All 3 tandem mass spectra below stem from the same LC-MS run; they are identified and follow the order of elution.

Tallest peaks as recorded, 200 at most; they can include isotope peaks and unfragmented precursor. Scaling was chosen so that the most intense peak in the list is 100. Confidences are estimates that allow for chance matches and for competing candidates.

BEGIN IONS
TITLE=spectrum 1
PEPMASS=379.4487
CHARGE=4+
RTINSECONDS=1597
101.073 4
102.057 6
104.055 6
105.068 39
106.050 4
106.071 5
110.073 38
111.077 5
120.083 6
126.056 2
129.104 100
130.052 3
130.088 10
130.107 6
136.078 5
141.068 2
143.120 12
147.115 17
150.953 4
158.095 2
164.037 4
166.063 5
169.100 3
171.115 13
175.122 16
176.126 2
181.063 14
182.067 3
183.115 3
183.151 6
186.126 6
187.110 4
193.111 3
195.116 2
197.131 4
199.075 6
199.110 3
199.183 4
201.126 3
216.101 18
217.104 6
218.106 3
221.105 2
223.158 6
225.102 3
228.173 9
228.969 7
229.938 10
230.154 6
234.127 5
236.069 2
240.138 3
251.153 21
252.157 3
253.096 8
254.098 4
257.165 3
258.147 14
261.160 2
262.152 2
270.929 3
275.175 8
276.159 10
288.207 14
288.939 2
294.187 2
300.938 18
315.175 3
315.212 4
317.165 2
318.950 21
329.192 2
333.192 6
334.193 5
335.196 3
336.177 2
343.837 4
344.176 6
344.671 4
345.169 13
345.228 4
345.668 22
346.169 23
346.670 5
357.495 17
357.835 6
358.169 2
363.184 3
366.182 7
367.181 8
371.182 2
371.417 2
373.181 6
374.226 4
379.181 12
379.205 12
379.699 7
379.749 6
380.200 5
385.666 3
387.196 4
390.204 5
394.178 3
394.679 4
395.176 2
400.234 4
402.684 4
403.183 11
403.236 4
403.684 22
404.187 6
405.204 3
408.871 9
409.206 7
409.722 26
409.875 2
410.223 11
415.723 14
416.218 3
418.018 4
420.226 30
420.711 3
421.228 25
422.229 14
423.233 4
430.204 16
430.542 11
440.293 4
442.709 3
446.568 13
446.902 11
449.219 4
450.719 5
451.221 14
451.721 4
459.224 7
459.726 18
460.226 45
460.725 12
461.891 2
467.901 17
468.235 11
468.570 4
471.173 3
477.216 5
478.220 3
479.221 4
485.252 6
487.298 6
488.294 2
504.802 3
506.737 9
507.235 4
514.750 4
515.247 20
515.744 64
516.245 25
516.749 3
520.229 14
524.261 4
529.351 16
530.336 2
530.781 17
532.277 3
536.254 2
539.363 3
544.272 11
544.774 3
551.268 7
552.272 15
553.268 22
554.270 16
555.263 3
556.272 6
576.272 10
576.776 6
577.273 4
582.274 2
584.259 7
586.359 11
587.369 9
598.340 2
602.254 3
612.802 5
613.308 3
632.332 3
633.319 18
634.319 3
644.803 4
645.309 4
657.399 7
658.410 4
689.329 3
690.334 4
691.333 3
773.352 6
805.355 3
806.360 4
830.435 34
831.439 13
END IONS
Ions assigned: 147.115 y_1, 276.159 y_2, 405.204 y_3, 520.229 y_4, 633.319 y_5, 317.165 y_5²⁺, 409.722 y_7²⁺, 576.272 y_10²⁺, 644.803 y_11²⁺, 430.204 y_11³⁺, 467.901 y_12³⁺, 129.104 y_1-H2O, 130.088 y_1-NH3, 258.147 y_2-H2O, 387.196 y_3-H2O, 544.272 y_10-CH4SO²⁺, 612.802 y_11-CH4SO²⁺, 199.183 a_2, 102.057 Imm-E, 104.055 Imm-M, 110.073 Imm-H, 111.077 Imm-H 13C, 130.107 y_1-H2O 13C, 410.223 y_7²⁺ 13C, 430.542 y_11³⁺ 13C, 468.235 y_12³⁺ 13C, 468.570 y_12³⁺ 13C2, 544.774 y_10-CH4SO²⁺ 13C, 576.776 y_10²⁺ 13C, 577.273 y_10²⁺ 13C2, 613.308 y_11-CH4SO²⁺ 13C, 634.319 y_5 13C, 645.309 y_11²⁺ 13C
Sequence: ILHM[Oxidation]ADGKIDEEK, probability 99%
Monoisotopic mass: 1513.7446 Da
Bonds covered: 9 of 12
Likely interfering peptide: KPTLVLSHNK/3 at m/z 379.57, with 261.160 y_2, 440.293 b_4, 485.252 y_4, 539.363 b_5, 598.340 y_5

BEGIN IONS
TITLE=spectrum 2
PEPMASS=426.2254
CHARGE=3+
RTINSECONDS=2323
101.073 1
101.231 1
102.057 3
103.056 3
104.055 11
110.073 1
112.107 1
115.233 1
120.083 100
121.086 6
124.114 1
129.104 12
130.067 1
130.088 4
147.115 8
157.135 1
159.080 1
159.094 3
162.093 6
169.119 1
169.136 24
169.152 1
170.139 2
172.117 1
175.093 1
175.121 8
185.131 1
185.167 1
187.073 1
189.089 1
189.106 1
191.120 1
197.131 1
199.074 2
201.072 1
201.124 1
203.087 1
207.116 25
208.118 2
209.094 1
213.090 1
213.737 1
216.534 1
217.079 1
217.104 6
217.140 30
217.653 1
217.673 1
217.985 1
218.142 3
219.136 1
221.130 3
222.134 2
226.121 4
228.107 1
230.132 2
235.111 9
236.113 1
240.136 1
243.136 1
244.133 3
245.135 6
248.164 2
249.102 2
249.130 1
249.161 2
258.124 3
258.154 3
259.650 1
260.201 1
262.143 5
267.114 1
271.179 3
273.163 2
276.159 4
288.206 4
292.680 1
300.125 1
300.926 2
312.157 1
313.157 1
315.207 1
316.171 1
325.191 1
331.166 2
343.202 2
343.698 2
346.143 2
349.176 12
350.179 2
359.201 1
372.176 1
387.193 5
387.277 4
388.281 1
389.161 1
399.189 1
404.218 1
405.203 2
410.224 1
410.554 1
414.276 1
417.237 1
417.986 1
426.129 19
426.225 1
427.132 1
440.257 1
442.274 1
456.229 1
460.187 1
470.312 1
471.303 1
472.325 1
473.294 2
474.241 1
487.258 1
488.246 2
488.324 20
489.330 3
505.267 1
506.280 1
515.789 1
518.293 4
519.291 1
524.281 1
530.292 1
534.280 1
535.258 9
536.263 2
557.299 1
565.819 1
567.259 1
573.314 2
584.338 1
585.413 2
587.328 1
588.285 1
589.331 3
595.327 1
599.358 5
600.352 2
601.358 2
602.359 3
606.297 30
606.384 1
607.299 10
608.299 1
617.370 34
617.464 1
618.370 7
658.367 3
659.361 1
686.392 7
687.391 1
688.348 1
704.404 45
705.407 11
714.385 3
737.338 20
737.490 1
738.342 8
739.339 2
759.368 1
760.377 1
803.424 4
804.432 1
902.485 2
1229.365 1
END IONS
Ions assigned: 147.115 y_1, 276.159 y_2, 405.203 y_3, 518.293 y_4, 259.650 y_4²⁺, 589.331 y_5, 803.424 y_7, 474.241 b_4, 573.314 b_5, 688.348 b_6, 129.104 y_1-H2O, 130.088 y_1-NH3, 387.193 y_3-H2O, 456.229 b_4-H2O, 426.225 p³⁺, 102.057 Imm-E, 104.055 Imm-M, 804.432 y_7 13C
Sequence: MDKVVDALEEK, probability 90%
Monoisotopic mass: 1275.6381 Da
Bonds covered: 7 of 10
Likely interfering peptide: IMAWSDK/2 at m/z 425.72, with 245.135 b_2, 262.143 y_2, 316.171 b_3, 349.176 y_3, 535.258 y_4, 606.297 y_5, 737.338 y_6

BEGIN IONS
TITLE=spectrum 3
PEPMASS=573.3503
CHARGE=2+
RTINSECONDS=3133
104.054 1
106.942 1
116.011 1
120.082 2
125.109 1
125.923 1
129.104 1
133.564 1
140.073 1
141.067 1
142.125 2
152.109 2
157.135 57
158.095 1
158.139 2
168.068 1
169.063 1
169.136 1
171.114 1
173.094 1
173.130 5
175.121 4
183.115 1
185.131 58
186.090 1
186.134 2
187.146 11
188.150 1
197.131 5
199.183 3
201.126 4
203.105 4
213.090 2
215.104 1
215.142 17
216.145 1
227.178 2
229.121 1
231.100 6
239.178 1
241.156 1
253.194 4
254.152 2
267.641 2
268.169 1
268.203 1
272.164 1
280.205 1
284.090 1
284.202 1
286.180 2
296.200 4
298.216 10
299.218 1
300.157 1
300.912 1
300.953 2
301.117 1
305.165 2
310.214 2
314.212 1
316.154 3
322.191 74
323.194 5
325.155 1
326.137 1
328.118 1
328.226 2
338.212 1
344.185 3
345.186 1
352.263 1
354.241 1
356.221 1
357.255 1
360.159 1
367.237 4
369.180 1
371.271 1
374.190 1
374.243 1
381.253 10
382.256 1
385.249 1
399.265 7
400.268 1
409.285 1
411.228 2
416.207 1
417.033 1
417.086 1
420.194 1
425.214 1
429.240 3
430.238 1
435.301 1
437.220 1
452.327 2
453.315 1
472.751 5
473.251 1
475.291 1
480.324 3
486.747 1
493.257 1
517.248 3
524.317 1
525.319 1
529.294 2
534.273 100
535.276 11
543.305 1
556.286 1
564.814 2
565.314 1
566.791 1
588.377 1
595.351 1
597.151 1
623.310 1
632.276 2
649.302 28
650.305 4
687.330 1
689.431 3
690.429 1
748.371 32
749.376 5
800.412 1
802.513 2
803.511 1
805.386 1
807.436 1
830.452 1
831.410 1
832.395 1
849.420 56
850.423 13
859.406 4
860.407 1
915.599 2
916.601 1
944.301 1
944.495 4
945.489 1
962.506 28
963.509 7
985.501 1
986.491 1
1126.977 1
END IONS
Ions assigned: 374.243 y_3, 475.291 y_4, 588.377 y_5, 689.431 y_6, 802.513 y_7, 915.599 y_8, 231.100 b_2, 344.185 b_3, 129.104 y_1-H2O, 286.180 y_5-NH3²⁺, 213.090 b_2-H2O, 203.105 a_2, 345.186 b_3 13C, 690.429 y_6 13C, 803.511 y_7 13C, 916.601 y_8 13C
Sequence: TELLTITNLK, probability 90%
Monoisotopic mass: 1144.6703 Da
Bonds covered: 6 of 9
Likely interfering peptide: ALLTVDPDFR/2 at m/z 573.82, with 175.121 y_1, 185.131 b_2, 298.216 b_3, 322.191 y_2, 399.265 b_4, 437.220 y_3, 534.273 y_4, 649.302 y_5, 748.371 y_6, 849.420 y_7, 962.506 y_8

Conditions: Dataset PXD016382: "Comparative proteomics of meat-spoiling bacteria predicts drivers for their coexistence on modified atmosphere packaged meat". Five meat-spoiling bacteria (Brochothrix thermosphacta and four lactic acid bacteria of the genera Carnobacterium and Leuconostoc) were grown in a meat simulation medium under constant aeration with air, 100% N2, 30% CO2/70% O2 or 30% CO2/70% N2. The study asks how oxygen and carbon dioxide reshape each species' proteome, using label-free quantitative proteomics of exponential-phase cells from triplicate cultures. Proteins were proteolysed with trypsin. Mass spectrometer: Q Exactive HF-X. Fragmentation method: HCD.